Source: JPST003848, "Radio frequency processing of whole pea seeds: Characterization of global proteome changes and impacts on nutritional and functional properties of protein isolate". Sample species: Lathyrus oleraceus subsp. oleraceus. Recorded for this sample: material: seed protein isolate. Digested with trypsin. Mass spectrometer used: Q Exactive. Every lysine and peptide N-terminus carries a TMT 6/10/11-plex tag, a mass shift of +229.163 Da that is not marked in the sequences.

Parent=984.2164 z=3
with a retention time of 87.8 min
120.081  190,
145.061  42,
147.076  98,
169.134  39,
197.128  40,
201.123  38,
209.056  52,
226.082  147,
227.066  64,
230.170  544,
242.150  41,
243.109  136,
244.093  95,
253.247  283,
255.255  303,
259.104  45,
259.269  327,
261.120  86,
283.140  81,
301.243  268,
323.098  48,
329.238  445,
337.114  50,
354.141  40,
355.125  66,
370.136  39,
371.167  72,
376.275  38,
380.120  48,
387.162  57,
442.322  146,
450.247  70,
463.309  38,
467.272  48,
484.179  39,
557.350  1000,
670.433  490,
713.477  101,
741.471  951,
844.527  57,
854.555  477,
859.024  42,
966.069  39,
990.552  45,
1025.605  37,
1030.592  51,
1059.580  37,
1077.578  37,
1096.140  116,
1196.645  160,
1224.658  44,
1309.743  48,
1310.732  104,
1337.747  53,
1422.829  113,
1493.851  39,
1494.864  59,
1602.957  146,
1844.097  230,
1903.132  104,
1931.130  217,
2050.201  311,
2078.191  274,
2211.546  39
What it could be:
* VLDLAIPVNRPGQIQSFLLSGNQNQ - 0.50
* VLDLAIPVNRPGQLQSFLLSGNQNQ - 0.50
Leucine and isoleucine cannot be told apart here.
Precursor neutral mass: 2949.627 Da
Identified fragments (top candidate):
147.08 y1
261.12 y2
329.24 b1
442.32 b2
557.35 b3
670.43 b4
741.47 b5
854.56 b6
1602.96 b13
1844.10 b15
1931.13 b16
966.07 b16(2+)
2078.19 b17
1096.14 b18(2+)
243.11 y2-H2O
244.09 y2-NH3
371.17 y3-H2O
1030.59 b17-H2O(2+)
301.24 a1
713.48 a5
1903.13 a16
2050.20 a17
145.06 SG internal
169.13 PV-CO internal
197.13 PV internal
201.12 LS internal
242.15 QI internal
259.10 SGN internal
283.14 PGQ internal
387.16 SGNQ internal
467.27 PVNR internal
120.08 imm(F)
230.17 cleaved tag